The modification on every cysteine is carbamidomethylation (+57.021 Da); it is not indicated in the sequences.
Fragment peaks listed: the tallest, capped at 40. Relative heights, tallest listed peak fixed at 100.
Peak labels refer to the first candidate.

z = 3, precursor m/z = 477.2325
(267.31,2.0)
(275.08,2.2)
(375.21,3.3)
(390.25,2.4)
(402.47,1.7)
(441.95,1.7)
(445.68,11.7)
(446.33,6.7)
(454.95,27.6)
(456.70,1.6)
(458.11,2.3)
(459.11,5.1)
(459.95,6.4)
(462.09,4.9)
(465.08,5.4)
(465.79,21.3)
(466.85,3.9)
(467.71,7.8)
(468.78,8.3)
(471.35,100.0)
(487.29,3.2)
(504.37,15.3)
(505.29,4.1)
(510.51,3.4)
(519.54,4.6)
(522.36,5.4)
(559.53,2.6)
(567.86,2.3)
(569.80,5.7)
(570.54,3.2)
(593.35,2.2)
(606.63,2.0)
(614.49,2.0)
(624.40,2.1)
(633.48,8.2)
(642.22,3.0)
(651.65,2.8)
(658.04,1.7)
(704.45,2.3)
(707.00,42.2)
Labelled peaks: 445.68 -> b7-18^2+ or y7-18^2+ | 454.95 -> b7^2+ or y7^2+ | 504.37 -> b4-18 or y4-18 | 471.35 -> prec-18^3+
Possible sequences:
1. QYTEEKEFVEK (prob. 0.99)
Mods: none; Calculated mass: 1428.6773 Da; Share of listed intensity explained: 45%; Bonds covered: 0 of 10; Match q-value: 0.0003; Observed mass: 1428.676 Da; Order not fixed by the main ion series: Q1-K11

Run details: The study's record names Mus musculus and Rattus norvegicus. Recorded for this sample: material: brain plasma membrane-enriched fraction; genotype: wild type; extract: solubilised in ComplexioLyte CL-47. Protease: trypsin. The fragment scans are low resolution (about ±0.5 m/z).